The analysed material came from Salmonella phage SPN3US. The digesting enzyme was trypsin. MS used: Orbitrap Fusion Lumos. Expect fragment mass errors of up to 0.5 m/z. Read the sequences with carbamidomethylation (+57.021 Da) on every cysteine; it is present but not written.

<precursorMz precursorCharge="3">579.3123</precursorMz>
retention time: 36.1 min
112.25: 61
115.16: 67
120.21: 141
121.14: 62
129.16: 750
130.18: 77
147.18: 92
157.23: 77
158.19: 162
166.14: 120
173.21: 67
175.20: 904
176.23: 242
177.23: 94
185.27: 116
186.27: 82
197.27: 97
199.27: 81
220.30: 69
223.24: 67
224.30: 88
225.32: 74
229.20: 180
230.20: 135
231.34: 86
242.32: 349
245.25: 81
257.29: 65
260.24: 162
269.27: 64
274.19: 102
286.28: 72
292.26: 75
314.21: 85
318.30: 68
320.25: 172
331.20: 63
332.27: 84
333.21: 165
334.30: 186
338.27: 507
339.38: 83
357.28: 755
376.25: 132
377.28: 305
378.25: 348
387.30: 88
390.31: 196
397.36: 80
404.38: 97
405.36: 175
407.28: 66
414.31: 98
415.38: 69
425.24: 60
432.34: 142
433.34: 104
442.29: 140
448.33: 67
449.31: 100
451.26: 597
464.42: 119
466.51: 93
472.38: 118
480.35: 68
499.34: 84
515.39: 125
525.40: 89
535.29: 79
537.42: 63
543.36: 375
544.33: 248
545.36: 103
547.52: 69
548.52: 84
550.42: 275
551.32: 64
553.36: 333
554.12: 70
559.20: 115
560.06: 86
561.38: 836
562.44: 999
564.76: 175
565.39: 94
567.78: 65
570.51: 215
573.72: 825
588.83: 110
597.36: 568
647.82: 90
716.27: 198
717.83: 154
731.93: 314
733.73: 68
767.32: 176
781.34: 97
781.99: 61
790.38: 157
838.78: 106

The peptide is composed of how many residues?
It has 15 residues.

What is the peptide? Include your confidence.
RIGHTVEREDTPAVR
Posterior probability: 0.99

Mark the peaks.
129.16 a1+, 173.21 y3++, 175.20 y1+, 242.32 a2+, 274.19 y2+, 397.36 b7++, 442.29 y4+, 464.42 b4+, 472.38 y8++, 543.36 y5+, 565.39 b5+, 573.72 precursor-H2O+++, 597.36 b10++, 647.82 b11++, 731.93 b13++, 781.34 b14++ or y14-H2O++, 790.38 y14++

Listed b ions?
b4, b5, b7, b10, b11 and b13.